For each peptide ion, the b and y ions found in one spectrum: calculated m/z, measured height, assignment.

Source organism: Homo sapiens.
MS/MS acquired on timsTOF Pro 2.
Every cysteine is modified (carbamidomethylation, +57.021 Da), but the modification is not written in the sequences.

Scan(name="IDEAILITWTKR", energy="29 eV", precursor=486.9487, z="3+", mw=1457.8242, msms=[(1101.678, 1000, "y9"), (404.262, 667, "y3"), (691.389, 667, "y5"), (804.473, 667, "y6"), (358.161, 508, "b3"), (590.341, 333, "y4"), (917.557, 190, "y7"), (429.198, 159, "b4")])

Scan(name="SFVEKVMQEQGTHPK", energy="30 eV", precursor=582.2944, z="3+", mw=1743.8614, msms=[(755.888, 1000, "y13++"), (381.224, 879, "y3"), (1055.494, 769, "y9"), (829.422, 725, "y14++"), (334.176, 604, "b3"), (641.832, 604, "y11++"), (706.354, 593, "y12++"), (690.382, 483, "b6"), (577.785, 472, "y10++"), (1411.700, 417, "y12"), (539.294, 406, "y5"), (924.453, 385, "y8"), (667.352, 374, "y6"), (244.166, 330, "y2"), (334.180, 308, "y6++"), (482.272, 297, "y4"), (796.395, 275, "y7"), (528.251, 264, "y9++"), (235.108, 253, "b2"), (591.314, 110, "b5"), (1154.562, 110, "y10")])

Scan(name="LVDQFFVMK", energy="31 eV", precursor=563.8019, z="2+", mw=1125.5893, msms=[(524.290, 1000, "y4"), (377.222, 463, "y3"), (799.417, 379, "y6"), (328.187, 274, "b3"), (671.359, 221, "y5"), (914.444, 221, "y7"), (1013.512, 137, "y8")])